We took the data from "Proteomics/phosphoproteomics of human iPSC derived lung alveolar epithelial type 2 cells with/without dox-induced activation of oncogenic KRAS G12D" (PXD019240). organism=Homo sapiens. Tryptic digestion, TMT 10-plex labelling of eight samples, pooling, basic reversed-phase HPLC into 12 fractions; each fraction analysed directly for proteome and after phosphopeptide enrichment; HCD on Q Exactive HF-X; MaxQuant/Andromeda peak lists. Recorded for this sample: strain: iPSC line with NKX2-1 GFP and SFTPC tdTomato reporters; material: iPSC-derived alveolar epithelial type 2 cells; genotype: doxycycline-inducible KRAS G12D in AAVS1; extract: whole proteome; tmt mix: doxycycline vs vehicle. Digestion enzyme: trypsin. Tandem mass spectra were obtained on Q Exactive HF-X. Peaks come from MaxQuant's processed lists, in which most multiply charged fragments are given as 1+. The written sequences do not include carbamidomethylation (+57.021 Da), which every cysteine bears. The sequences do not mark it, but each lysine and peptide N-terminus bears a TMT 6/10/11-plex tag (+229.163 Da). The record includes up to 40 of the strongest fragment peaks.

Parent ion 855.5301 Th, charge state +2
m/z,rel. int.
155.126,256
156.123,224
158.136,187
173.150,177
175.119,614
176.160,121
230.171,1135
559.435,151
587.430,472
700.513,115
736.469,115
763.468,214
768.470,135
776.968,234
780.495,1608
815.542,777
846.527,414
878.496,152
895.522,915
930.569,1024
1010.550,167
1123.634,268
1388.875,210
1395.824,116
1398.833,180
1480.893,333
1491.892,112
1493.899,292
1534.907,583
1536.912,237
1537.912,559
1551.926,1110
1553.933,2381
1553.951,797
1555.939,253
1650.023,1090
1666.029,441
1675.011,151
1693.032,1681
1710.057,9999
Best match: KLDDTKFR (secure)
Theoretical neutral mass: 1709.0444 Da; Bond coverage: 6 of 7; Neutral mass: 1709.046 Da
What each peak is: y1 at 175.119; intact tag at 230.171; a1 at 559.435; b1 at 587.430; b2 at 700.513; y4-NH3 at 763.468; b7^2 at 768.470; y4 at 780.495; b3 at 815.542; prec-H2O^2 at 846.527; y5-NH3 at 878.496; y5 at 895.522; b4 at 930.569; y6 at 1010.550; y7 at 1123.634; b6 at 1388.875; prec at 1710.057